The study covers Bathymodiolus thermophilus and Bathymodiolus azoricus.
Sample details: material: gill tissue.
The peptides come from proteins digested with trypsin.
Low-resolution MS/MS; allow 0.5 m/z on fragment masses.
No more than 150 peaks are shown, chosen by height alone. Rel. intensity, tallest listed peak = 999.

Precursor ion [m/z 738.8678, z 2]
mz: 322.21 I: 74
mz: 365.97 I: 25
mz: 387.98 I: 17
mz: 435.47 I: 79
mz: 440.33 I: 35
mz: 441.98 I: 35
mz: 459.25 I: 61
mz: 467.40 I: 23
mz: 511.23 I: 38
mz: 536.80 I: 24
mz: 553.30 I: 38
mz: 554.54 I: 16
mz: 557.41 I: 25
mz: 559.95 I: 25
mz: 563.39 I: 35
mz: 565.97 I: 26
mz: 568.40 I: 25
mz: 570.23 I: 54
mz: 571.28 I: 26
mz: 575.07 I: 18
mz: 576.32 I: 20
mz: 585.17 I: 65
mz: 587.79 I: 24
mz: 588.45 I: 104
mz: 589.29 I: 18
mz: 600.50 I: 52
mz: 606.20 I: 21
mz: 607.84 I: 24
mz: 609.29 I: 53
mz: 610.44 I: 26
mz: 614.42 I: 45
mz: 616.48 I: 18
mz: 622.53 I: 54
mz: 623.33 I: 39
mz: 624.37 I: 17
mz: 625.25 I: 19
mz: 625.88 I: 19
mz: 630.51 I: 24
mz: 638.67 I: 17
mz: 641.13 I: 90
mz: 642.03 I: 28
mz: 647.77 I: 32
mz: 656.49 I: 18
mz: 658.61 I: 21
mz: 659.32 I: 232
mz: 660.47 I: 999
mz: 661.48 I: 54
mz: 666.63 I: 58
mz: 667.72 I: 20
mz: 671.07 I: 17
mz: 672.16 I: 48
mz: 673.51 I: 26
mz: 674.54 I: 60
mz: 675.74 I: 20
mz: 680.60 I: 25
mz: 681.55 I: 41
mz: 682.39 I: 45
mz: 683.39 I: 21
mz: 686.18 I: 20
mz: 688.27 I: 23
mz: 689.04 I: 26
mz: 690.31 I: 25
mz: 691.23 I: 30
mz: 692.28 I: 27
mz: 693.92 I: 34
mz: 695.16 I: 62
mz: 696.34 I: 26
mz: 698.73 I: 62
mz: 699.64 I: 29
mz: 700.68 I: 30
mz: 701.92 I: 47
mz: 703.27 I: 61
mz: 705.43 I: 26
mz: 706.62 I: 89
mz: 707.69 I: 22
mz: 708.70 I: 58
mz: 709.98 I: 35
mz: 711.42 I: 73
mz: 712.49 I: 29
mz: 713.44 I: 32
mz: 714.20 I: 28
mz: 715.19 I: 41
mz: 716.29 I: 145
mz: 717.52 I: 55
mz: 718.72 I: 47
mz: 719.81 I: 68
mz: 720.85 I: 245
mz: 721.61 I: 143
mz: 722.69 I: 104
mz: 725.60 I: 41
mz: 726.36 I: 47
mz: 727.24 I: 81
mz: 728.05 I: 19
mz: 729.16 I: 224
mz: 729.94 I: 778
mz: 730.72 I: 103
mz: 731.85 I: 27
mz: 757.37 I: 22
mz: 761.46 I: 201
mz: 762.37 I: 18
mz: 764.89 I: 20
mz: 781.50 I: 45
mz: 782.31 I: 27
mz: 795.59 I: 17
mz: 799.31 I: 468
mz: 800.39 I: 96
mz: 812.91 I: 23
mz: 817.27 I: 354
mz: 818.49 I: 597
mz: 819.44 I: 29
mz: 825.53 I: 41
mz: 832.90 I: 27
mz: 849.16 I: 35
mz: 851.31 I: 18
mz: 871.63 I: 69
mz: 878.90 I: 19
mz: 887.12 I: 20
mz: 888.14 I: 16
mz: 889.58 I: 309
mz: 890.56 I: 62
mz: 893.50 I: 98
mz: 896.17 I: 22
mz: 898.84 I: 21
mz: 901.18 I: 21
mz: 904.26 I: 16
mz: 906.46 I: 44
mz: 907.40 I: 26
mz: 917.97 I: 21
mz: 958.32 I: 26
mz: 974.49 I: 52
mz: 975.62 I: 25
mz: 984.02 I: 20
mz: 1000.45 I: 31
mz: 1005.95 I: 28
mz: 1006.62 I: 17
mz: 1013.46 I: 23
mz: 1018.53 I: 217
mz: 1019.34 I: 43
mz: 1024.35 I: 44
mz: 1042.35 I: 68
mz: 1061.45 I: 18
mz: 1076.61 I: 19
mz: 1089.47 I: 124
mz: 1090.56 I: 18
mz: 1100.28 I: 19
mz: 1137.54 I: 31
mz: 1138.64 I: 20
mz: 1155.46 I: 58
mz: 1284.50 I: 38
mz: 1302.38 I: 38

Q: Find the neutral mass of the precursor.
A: With 1.00728 as the proton mass, (m/z − 1.00728) × 2 = 1475.721 Da.

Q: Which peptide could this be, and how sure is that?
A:
  AGMQAEAGTPGAIFR - 0.99

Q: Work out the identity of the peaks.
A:
y2+ 322.21
y5+ 563.39
y6+ 660.47
y7+ 761.46
y8+ 818.49
y9+ 889.58
y10+ 1018.53
y11+ 1089.47
b5+ 459.25
b6+ 588.45
b7+ 659.32
b8+ 716.29
b9+ 817.27
b6-H2O+ 570.23
b7-H2O+ 641.13
b9-H2O+ 799.31
b13-H2O+ 1137.54
precursor-H2O++ 729.94
b6+ isotope 589.29
b7-H2O+ isotope 642.03
y6+ isotope 661.48
y7+ isotope 762.37
y8+ isotope 819.44
y9+ isotope 890.56
y10+ isotope 1019.34
y11+ isotope 1090.56

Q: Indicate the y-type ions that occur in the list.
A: y2, y5, y6, y7, y8, y9, y10 and y11.